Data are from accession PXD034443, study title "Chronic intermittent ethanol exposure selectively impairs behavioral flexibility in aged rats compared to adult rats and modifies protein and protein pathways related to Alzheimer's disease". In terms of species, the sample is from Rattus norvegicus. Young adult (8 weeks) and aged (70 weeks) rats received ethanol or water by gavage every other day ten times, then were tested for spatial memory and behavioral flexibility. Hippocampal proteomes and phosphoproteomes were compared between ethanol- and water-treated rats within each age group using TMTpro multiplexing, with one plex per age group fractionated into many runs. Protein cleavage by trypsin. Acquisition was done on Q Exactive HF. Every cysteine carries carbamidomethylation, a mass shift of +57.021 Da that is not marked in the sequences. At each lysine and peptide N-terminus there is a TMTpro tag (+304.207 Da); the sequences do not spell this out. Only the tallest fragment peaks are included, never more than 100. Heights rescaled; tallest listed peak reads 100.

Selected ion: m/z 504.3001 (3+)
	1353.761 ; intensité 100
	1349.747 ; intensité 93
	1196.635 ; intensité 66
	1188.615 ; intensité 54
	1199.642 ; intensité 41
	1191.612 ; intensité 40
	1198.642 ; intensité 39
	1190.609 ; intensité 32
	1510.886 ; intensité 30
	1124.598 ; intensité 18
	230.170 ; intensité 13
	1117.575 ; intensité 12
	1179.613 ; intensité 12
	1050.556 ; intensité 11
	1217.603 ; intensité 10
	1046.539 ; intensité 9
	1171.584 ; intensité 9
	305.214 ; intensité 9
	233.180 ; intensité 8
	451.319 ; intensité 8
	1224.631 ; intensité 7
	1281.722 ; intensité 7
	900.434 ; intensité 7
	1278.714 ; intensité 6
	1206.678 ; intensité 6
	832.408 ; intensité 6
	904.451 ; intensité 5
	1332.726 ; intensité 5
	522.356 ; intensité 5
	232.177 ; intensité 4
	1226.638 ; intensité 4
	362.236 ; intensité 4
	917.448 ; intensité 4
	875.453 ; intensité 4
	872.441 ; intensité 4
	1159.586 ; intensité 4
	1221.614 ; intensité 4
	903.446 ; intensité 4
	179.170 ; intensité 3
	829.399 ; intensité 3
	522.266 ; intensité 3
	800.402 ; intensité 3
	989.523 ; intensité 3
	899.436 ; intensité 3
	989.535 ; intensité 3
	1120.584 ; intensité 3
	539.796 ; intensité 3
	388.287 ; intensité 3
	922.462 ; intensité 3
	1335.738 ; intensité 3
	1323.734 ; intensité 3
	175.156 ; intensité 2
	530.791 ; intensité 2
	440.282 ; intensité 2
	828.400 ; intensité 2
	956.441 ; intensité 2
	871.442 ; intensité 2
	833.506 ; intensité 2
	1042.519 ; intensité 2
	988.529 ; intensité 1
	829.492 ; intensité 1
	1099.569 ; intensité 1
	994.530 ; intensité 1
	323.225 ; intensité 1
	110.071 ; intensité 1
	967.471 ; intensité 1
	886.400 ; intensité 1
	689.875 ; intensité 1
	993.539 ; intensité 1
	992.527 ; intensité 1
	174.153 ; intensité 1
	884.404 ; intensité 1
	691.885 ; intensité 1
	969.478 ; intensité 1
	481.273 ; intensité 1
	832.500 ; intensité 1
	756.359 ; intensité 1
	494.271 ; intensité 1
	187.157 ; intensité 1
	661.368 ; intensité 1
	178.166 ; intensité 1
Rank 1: no peptide assigned